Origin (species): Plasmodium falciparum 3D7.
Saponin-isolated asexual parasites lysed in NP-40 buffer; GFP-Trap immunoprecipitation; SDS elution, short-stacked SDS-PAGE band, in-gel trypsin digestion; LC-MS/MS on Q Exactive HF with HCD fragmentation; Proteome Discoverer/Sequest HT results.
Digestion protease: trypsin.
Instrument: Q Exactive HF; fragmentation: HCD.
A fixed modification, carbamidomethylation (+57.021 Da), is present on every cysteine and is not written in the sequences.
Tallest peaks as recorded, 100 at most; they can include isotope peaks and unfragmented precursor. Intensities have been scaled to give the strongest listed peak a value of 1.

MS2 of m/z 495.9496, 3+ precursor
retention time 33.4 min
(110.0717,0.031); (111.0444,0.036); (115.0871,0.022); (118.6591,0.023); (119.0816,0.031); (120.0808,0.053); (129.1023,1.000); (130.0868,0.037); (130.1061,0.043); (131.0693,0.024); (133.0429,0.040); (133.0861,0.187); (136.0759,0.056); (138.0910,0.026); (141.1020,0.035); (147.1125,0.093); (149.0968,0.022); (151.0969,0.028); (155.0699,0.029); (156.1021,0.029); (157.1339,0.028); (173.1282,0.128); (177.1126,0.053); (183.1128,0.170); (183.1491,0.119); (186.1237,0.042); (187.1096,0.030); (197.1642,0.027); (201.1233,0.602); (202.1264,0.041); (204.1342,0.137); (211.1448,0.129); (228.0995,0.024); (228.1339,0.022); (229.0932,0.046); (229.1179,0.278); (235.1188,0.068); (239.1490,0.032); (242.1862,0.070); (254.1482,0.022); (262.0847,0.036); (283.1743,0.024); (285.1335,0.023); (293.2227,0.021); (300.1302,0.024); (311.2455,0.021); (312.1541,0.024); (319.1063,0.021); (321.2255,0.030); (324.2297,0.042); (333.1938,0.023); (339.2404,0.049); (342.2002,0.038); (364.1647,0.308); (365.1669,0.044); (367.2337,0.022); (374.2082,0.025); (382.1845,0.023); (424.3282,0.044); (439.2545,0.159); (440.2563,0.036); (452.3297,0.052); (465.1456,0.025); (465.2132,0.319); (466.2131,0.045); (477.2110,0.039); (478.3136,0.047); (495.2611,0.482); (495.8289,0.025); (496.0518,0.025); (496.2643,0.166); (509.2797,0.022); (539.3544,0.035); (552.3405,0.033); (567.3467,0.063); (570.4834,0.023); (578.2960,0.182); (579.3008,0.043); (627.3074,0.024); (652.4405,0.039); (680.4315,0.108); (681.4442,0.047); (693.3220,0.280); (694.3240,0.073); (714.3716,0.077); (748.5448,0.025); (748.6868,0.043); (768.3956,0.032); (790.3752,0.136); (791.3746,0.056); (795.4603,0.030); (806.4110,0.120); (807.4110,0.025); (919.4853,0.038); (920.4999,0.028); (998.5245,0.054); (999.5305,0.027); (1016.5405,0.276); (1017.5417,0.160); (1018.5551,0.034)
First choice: LDIKPLLDLTCGK
Probability: 0.99
Elemental formula: C66H116N16O20S | Calculated mass: 1484.8273 Da | Error: -0.2 ppm | Intensity explained: 64% | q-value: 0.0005 | Specificity: one end was not made by the enzyme | Residues the ladder does not order: L1-D2
Ions assigned:
129.1023,y1-H2O
201.1233,a2
465.2132,y4
364.1647,y3
693.3220,y6
229.1179,b2
1016.5405,y9
578.2960,y5
1017.5417,y9 iso1
439.2545,int. PLLD
204.1342,y2
211.1448,int. PL
806.4110,y7
183.1491,int. PL-CO
680.4315,b6
147.1125,y1
694.3240,y6 iso1
242.1862,int. IK
567.3467,b5
998.5245,y9-H2O
339.2404,int. IKP
466.2131,y4 iso1
365.1669,y3 iso1
579.3008,y5 iso1
130.1061,y1-H2O iso1
324.2297,int. PLL
186.1237,y2-H2O
202.1264,a2 iso1
133.0429,Imm-C(cam)
652.4405,a6
342.2002,b3
919.4853,y8
130.0868,y1-NH3
440.2563,int. PLLD iso1
262.0847,int. TC
539.3544,a5
552.3405,int. PLLDL
187.1096,y2-NH3
999.5305,y9-H2O iso1
807.4110,y7 iso1
319.1063,int. TCG